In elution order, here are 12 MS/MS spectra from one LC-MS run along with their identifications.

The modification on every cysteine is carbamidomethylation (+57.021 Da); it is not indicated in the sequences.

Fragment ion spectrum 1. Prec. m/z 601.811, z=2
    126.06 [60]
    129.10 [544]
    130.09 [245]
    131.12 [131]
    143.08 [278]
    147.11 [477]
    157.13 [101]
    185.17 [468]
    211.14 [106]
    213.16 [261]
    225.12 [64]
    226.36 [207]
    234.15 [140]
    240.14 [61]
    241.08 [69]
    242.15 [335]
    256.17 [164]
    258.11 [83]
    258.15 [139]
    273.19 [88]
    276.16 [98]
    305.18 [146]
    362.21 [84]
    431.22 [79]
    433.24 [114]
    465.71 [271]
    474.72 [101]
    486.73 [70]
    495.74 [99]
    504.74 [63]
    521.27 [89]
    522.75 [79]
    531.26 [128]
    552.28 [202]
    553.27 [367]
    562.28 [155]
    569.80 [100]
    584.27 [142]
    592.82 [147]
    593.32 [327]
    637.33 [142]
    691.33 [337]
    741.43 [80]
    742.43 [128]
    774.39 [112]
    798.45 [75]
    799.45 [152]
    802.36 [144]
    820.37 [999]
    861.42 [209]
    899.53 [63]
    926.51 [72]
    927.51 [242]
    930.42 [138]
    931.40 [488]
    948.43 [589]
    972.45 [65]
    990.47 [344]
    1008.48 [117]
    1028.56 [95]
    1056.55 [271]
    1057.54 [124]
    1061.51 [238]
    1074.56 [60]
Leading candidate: VLESHFQSQK (secure)
Elemental formula: C53H83N15O17; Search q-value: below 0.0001; Order not shown by the fragments: F6-Q7, S8-Q9
Peak identities: 129.10 is y1-H2O, 130.09 is y1-NH3, 147.11 is y1, 185.17 is a2, 213.16 is b2, 258.15 is y2-NH3, 362.21 is y3, 431.22 is y7²⁺, 486.73 is y8-H2O²⁺, 495.74 is y8²⁺, 552.28 is y9²⁺, 637.33 is y5, 774.39 is y6, 861.42 is y7, 972.45 is y8-H2O, 990.47 is y8

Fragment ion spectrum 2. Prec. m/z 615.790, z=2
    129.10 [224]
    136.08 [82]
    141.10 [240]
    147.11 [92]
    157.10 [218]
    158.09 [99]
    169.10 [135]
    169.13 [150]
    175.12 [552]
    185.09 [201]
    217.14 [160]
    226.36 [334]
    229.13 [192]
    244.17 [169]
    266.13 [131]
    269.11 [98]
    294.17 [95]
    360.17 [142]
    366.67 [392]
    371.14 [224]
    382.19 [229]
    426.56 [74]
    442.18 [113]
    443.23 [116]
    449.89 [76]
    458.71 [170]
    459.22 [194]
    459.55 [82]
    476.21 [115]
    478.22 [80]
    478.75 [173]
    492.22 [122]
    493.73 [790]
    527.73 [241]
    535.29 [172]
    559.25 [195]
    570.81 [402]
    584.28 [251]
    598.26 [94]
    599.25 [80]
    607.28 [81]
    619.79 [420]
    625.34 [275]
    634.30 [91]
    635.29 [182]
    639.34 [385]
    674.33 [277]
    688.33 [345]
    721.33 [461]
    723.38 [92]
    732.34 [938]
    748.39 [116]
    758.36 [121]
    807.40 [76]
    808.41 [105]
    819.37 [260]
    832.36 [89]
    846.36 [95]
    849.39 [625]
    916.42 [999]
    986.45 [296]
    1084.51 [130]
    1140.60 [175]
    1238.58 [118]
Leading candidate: IMHQSSGWER (secure)
Elemental formula: C52H79N17O16S; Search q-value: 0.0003; Order not shown by the fragments: S6-E9
Peak identities: 158.09 is y1-NH3, 175.12 is y1, 217.14 is a2, 382.19 is b3, 493.73 is y8²⁺, 559.25 is y9²⁺, 607.28 is p-NH3²⁺, 634.30 is y5, 721.33 is y6, 832.36 is y7-NH3, 849.39 is y7, 986.45 is y8

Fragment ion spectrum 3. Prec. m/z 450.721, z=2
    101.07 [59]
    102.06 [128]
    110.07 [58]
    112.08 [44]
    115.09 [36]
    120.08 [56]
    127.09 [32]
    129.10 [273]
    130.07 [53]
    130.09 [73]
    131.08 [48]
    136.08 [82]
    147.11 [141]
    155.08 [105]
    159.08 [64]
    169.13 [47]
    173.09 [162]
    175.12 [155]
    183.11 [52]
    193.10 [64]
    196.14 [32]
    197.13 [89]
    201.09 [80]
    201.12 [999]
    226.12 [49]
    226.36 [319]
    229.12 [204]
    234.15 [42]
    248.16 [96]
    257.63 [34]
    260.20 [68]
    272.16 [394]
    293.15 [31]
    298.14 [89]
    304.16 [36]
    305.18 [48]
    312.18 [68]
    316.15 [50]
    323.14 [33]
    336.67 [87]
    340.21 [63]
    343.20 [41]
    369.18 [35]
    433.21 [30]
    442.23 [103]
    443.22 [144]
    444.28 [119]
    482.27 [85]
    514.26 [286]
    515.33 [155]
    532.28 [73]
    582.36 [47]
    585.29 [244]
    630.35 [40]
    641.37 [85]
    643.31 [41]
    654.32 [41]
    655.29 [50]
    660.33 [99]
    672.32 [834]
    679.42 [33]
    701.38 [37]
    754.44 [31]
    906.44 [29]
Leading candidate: DLSAAMHR (secure)
Elemental formula: C36H61N13O12S; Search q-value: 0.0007; Order not shown by the fragments: D1-L2
Peak identities: 110.07 is Imm-H, 131.08 is internal SA-CO, 159.08 is internal SA, 175.12 is y1, 201.12 is a2, 229.12 is b2, 257.63 is y4²⁺, 272.16 is internal LSA, 293.15 is y5²⁺, 298.14 is b3-H2O, 312.18 is y2, 316.15 is b3, 336.67 is y6²⁺, 343.20 is internal LSAA, 369.18 is b4-H2O, 443.22 is y3, 514.26 is y4, 585.29 is y5, 654.32 is y6-H2O, 655.29 is y6-NH3, 672.32 is y6

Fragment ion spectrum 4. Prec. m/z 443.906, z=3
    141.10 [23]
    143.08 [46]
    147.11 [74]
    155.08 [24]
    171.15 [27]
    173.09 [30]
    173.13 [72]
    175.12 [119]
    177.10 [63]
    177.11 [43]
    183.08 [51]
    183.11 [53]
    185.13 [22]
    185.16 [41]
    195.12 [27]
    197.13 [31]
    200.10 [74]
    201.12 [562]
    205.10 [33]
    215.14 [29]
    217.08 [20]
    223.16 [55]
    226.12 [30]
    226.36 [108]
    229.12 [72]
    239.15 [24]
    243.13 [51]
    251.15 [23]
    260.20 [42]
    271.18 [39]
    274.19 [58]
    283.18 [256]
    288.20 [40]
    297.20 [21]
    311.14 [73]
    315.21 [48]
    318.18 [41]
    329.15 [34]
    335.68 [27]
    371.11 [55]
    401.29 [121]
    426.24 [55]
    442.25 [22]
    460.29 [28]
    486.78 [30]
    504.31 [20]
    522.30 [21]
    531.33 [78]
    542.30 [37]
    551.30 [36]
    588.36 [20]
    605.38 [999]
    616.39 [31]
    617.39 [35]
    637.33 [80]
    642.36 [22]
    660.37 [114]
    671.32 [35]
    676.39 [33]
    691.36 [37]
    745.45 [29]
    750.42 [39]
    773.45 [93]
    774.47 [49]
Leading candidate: EVEAQLEEVRK (secure)
Elemental formula: C56H96N16O21; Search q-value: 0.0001; Order not shown by the fragments: E1-V2, A4-Q5, E8-R10
Peak identities: 147.11 is y1, 201.12 is a2, 229.12 is b2, 311.14 is internal EAQ-H2O, 329.15 is internal EAQ, 486.78 is y8²⁺, 531.33 is y4, 542.30 is y9-H2O²⁺, 551.30 is y9²⁺, 642.36 is y5-H2O, 660.37 is y5, 773.45 is y6

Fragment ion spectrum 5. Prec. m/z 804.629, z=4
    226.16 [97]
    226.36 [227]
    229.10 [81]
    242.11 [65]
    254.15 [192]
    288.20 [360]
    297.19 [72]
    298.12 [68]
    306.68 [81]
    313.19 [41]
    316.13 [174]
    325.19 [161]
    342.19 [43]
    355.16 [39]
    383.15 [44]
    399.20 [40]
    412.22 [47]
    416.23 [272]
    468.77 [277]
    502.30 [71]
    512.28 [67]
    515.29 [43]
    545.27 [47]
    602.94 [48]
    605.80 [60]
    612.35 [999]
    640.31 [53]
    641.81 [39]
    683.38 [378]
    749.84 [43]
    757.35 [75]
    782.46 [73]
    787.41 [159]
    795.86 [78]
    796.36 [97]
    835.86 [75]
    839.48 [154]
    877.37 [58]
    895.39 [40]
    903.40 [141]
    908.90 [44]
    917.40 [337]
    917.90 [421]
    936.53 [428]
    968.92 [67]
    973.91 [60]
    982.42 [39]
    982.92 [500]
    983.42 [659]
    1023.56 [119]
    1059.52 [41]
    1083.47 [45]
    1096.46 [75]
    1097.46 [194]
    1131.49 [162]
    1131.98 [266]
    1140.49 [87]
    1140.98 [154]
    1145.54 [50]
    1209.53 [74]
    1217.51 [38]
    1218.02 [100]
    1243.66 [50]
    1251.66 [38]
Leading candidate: GGHHRPDSSTLHTDDGYMPMSPGVAPVPSGR (probable)
Elemental formula: C135H207N43O45S2; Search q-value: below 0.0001; Order not shown by the fragments: G1-R5, P6-D7, S8-L11, T13-D14, D15-G16, P19-M20, P28-R31
Peak identities: 229.10 is internal MP, 242.11 is internal SPG, 254.15 is internal PGV, 298.12 is internal PMS-H2O, 306.68 is y6²⁺, 316.13 is internal PMS, 325.19 is internal PGVA, 342.19 is y7²⁺, 399.20 is y4-NH3, 416.23 is y4, 468.77 is y10²⁺, 512.28 is y11²⁺, 515.29 is y5, 545.27 is b5, 612.35 is y6, 641.81 is b12²⁺, 683.38 is y7, 749.84 is b14²⁺, 757.35 is b7, 782.46 is y8, 835.86 is b16²⁺, 839.48 is y9, 908.90 is b17-NH3²⁺, 917.40 is b17²⁺, 917.90 is b17²⁺ iso1, 936.53 is y10, 973.91 is b18-H2O²⁺, 982.92 is b18²⁺, 983.42 is b18²⁺ iso1, 1023.56 is y11, 1131.49 is b21-H2O²⁺, 1131.98 is b21-NH3²⁺, 1140.49 is b21²⁺, 1140.98 is b21²⁺ iso1, 1145.54 is b11, 1217.51 is b23²⁺, 1218.02 is b23²⁺ iso1, 1251.66 is y13

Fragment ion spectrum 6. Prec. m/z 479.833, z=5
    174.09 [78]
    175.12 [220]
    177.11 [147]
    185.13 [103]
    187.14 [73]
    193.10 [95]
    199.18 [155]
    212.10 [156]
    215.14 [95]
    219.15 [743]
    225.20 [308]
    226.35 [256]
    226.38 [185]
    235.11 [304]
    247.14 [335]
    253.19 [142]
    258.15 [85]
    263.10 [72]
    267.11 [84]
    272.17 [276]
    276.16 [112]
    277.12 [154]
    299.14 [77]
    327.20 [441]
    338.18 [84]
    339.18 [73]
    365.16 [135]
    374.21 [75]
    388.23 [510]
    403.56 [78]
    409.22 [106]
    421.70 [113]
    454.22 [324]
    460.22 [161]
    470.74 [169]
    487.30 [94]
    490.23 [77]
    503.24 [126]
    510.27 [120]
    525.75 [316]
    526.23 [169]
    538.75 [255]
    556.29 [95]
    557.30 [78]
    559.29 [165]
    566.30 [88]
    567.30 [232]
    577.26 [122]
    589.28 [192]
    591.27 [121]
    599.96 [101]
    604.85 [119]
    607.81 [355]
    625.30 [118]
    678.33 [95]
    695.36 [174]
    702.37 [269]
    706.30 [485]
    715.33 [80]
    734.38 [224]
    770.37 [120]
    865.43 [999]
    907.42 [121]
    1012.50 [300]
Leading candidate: MPNSPAPHFAMPPIHEDHLEK (probable)
Elemental formula: C107H159N29O30S2; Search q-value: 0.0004; Order not shown by the fragments: M1-A6, P7-F9, P13-I14, E16-L19, E20-K21
Peak identities: 258.15 is y2-H2O, 276.16 is y2, 454.22 is y7²⁺, 490.23 is b9²⁺, 525.75 is b10²⁺, 559.29 is y9²⁺, 591.27 is b11²⁺, 599.96 is y15³⁺, 607.81 is y10²⁺, 770.37 is y6, 907.42 is y7

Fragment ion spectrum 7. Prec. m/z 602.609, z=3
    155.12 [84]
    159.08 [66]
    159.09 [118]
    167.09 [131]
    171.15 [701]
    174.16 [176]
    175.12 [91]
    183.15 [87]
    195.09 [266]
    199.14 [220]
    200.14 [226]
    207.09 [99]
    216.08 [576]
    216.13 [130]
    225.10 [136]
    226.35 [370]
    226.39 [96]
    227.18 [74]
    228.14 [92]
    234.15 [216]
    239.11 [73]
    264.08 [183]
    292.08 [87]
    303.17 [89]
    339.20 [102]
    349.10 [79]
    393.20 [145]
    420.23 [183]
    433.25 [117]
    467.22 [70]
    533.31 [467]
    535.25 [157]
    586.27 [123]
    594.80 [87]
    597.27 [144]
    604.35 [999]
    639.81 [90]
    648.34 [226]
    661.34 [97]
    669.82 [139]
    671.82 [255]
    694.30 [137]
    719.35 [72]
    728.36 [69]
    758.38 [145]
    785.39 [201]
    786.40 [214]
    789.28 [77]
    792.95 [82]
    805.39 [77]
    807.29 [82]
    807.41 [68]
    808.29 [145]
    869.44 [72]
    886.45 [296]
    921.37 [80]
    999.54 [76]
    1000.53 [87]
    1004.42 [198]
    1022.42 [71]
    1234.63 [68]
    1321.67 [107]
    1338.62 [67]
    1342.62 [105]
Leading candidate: CMGHSSFITHLDWSK (secure)
Elemental formula: C79H116N22O23S2; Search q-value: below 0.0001; Order not shown by the fragments: C1-M2, H4-F7, S14-K15
Peak identities: 159.09 is Imm-W, 216.13 is y2-H2O, 234.15 is y2, 264.08 is a2, 292.08 is b2, 349.10 is b3, 393.20 is y6²⁺, 420.23 is y3, 467.22 is internal THLD, 535.25 is y4, 648.34 is y5, 785.39 is y6, 789.28 is b7-H2O, 807.29 is b7, 886.45 is y7, 999.54 is y8, 1000.53 is y8 iso1

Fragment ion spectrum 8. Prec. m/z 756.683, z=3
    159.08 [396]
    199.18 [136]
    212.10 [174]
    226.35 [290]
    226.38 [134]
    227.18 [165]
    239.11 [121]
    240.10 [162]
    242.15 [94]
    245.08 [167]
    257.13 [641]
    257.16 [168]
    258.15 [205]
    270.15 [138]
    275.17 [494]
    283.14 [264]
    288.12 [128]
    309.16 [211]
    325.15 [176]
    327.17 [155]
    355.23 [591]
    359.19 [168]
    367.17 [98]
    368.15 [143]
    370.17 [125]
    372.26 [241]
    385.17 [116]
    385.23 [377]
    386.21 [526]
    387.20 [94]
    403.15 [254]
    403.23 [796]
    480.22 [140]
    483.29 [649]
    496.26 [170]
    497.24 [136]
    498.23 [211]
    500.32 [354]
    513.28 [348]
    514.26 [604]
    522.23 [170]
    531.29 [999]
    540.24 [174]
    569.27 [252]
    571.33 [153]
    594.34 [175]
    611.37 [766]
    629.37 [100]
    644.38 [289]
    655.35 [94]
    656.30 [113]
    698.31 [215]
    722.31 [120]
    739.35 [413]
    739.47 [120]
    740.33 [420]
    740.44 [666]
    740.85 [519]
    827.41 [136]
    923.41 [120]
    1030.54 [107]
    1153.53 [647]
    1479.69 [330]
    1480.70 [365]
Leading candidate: SAEDVSTVPTQPDNPFSHPDK (probable)
Elemental formula: C97H146N26O37; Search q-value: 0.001; Order not shown by the fragments: S1-A2, V5-V8, P9-Q11, P12-N14, P15-S17, P19-K21
Peak identities: 159.08 is b2, 283.14 is y5-H2O²⁺, 288.12 is b3, 359.19 is y3, 403.15 is b4, 496.26 is y4, 827.41 is y7, 1153.53 is y10, 1479.69 is y13, 1480.70 is y13 iso1

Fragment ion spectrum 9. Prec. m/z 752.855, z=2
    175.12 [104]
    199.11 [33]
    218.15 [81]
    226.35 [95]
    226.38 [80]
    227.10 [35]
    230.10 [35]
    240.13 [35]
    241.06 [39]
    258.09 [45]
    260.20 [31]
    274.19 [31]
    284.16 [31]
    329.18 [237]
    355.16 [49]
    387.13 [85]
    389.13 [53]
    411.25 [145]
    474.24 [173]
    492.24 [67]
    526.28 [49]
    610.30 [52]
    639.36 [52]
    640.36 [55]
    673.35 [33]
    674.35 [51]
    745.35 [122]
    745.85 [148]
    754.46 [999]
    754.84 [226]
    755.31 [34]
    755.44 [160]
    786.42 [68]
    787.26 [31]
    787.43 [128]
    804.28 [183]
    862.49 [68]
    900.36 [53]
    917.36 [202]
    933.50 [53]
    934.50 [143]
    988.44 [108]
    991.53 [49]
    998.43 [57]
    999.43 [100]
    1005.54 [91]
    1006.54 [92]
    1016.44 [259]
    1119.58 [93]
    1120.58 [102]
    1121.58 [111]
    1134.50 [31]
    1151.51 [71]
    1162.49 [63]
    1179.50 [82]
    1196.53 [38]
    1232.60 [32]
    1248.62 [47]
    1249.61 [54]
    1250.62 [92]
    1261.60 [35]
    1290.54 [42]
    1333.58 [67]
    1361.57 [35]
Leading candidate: CPENAFFLDHVR (probable)
Elemental formula: C67H97N19O19S; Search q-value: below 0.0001; Order not shown by the fragments: C1-P2, N4-A5
Peak identities: 175.12 is y1, 230.10 is a2, 258.09 is b2, 274.19 is y2, 387.13 is b3, 411.25 is y3, 526.28 is y4, 639.36 is y5, 933.50 is y7

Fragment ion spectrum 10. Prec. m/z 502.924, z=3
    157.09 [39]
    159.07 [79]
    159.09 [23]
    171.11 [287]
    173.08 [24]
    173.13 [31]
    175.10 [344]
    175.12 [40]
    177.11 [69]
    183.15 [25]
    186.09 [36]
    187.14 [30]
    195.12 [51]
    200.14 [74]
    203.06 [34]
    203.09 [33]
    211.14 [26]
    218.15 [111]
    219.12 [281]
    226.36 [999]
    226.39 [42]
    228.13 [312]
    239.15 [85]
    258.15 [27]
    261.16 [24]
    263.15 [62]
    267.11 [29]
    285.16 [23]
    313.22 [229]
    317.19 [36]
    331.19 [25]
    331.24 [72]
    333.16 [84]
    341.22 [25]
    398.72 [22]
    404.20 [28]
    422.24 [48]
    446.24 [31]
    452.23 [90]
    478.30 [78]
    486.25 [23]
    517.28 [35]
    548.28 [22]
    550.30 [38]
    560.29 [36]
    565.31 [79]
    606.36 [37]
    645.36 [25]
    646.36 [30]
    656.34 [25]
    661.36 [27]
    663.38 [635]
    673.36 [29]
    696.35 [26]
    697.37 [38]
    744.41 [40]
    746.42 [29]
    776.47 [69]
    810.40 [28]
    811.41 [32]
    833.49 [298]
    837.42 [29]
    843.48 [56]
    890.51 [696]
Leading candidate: EHIVAFNMLNYR (probable)
Elemental formula: C68H103N19O18S; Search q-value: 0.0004; Order not shown by the fragments: E1-H2, I3-A5, N10-Y11
Peak identities: 175.12 is y1, 267.11 is b2, 452.23 is y3, 548.28 is y4-NH3, 550.30 is b5, 565.31 is y4, 696.35 is y5, 697.37 is b6, 810.40 is y6, 811.41 is b7

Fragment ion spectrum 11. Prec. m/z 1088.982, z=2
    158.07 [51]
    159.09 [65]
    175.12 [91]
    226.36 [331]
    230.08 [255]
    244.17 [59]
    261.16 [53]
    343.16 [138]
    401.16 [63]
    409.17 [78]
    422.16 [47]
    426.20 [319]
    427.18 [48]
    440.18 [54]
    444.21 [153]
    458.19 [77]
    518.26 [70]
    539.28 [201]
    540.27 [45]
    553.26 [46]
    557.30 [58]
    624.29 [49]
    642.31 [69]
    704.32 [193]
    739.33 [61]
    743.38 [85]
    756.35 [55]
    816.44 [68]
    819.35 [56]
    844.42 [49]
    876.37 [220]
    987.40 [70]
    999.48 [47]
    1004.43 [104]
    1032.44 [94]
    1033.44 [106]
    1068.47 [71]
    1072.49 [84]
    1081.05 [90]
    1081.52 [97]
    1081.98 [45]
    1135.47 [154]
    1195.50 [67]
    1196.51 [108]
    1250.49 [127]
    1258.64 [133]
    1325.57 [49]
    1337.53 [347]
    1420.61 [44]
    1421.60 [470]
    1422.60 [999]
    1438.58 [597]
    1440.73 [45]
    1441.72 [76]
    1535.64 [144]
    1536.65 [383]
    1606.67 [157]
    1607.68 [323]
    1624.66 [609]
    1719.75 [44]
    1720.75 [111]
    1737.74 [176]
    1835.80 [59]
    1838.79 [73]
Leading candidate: GPSTDLANPEYSNFCYWR (probable)
Elemental formula: C97H133N25O31S; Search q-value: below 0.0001; Order not shown by the fragments: G1-T4, P9-E10, S12-W17
Peak identities: 159.09 is Imm-W, 175.12 is y1, 343.16 is b4, 440.18 is b5-H2O, 458.19 is b5, 553.26 is b6-H2O, 624.29 is b7-H2O, 642.31 is b7, 739.33 is b8-NH3, 756.35 is b8, 1032.44 is y7, 1033.44 is y7 iso1, 1195.50 is y8, 1421.60 is y10, 1535.64 is y11, 1606.67 is y12, 1719.75 is y13

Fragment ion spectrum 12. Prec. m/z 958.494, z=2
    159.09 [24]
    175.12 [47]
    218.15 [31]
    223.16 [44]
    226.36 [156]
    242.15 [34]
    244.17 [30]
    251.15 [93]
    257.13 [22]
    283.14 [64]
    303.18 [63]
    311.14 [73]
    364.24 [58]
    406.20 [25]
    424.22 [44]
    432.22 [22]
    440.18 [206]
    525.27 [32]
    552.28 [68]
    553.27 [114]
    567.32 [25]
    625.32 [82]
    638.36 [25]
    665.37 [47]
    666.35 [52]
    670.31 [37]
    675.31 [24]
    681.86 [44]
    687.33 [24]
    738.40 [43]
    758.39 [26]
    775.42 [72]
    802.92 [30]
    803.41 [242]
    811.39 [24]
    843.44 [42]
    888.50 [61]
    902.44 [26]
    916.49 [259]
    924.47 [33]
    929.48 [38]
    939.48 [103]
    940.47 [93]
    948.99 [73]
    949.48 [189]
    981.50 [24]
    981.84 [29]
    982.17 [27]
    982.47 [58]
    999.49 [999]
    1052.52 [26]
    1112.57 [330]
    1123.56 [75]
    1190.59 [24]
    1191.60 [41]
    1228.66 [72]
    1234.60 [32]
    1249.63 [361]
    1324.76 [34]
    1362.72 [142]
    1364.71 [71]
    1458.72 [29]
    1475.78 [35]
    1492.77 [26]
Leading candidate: (pyro)-QALQQLQAQLEDYKEK (probable)
Elemental formula: C84H134N22O29; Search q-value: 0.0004; Order not shown by the fragments: Q1-Q4, E11-D12, Y13-K16
Peak identities: 424.22 is b4, 552.28 is b5, 567.32 is y4, 665.37 is b6, 775.42 is b7-H2O, 811.39 is y6, 924.47 is y7, 949.48 is p-H2O²⁺, 1052.52 is y8, 1123.56 is y9, 1234.60 is y10-NH3, 1364.71 is y11, 1492.77 is y12

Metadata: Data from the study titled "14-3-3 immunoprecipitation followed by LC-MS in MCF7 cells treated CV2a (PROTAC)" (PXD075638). The sample is from Homo sapiens. The enzyme used for digestion was trypsin. The instrument in this experiment was Orbitrap Exploris 480; ions were fragmented by HCD.